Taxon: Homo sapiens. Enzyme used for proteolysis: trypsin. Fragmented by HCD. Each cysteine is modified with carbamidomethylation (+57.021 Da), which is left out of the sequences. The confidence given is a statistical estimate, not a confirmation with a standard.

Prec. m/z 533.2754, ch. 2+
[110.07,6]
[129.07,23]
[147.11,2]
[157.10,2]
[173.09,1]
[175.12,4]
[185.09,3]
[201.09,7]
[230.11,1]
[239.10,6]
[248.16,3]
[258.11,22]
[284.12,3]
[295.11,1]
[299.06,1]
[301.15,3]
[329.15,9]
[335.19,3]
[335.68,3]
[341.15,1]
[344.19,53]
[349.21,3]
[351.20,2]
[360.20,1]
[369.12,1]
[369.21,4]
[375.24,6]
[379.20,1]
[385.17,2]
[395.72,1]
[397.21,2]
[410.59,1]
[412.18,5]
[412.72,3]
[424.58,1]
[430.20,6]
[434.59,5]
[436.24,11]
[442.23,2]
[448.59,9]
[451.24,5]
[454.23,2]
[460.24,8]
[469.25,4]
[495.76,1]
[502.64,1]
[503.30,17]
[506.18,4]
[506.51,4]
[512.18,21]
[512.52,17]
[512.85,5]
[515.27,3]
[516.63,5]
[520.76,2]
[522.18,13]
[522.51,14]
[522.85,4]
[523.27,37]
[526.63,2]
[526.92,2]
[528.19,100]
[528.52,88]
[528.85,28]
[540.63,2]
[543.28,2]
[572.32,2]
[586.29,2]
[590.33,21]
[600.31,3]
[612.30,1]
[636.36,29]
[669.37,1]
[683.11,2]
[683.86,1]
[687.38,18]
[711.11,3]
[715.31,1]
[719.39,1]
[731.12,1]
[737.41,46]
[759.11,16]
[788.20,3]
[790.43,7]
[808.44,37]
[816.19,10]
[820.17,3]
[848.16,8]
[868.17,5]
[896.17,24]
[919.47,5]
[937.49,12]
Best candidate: GAQ(deam)ATLSSTTK
Probability: 0.99
Could also be: nothing close
Mods: deamidation on Q3
Precursor error: +1.2 ppm
Intensity explained: 32%
Cleavages seen: 9 of 10
Protein: Protein flightless-1 homolog (FLII, Q13045)
Taxon: Homo sapiens
Residues the ladder does not order: G1-A2
Identified fragments: 737.41 -> y7, 808.44 -> y8, 523.27 -> y5, 636.36 -> y6, 129.07 -> b2, 258.11 -> b3, 937.49 -> y9, 436.24 -> y4, 329.15 -> b4, 460.24 -> y9-H2O++, 790.43 -> y8-H2O, 430.20 -> b5, 412.18 -> b5-H2O, 919.47 -> y9-H2O, 469.25 -> y9++, 369.21 -> y7++, 301.15 -> a4, 349.21 -> y3, 248.16 -> y2, 147.11 -> y1, 543.28 -> b6, 719.39 -> y7-H2O, 230.11 -> a3, 612.30 -> b7-H2O, 395.72 -> y8-H2O++, 360.20 -> y7-H2O++, 495.76 -> y10-H2O++